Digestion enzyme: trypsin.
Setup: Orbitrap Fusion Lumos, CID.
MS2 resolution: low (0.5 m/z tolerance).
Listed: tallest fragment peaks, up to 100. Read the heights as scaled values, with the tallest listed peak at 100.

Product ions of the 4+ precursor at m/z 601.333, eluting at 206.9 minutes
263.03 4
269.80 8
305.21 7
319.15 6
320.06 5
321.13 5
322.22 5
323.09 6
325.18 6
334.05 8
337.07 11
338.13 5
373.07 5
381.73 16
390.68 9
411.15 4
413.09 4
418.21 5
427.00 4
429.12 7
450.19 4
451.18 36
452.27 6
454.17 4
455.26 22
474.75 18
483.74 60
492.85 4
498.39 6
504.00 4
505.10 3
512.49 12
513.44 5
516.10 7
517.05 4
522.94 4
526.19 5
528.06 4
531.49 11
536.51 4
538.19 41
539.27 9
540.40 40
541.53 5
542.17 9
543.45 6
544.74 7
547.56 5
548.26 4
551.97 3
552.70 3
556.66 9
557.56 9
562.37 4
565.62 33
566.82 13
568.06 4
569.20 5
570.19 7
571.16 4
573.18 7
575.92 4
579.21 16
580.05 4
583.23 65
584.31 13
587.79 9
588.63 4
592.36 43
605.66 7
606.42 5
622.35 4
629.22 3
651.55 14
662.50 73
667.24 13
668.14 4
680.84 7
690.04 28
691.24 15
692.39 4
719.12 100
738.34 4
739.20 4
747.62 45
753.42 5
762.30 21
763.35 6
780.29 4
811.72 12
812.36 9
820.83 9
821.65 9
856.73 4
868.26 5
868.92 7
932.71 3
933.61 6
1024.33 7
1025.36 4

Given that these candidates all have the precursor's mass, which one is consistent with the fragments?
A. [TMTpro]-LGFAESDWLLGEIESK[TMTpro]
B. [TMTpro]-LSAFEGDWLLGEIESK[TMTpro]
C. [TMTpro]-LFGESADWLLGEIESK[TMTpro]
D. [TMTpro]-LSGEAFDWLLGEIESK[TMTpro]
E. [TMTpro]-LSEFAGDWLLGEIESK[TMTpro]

D fits best. For the b and y ions, the match counts are 15 for A, 16 for B, 16 for C, 20 for D and 16 for E.

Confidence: 0.99
Peak assignments: 719.12 is b10^2, 662.50 is b9^2, 483.74 is y6^2, 747.62 is y10^2 or b11^2, 538.19 is y2, 540.40 is y7^2, 451.18 is y1, 690.04 is y9^2, 455.26 is y5^2 or b6^2, 762.30 is b5, 381.73 is b5^2 or y4-H2O^2, 667.24 is y3, 811.72 is b12^2 or y11-H2O^2, 820.83 is y11^2, 390.68 is y4^2, 587.79 is y8-H2O^2, 539.27 is y2 M+1, 269.80 is y2^2, 1024.33 is b7, 452.27 is y1 M+1, 418.21 is b1, 1025.36 is b7 M+1, 668.14 is y3 M+1, 780.29 is y4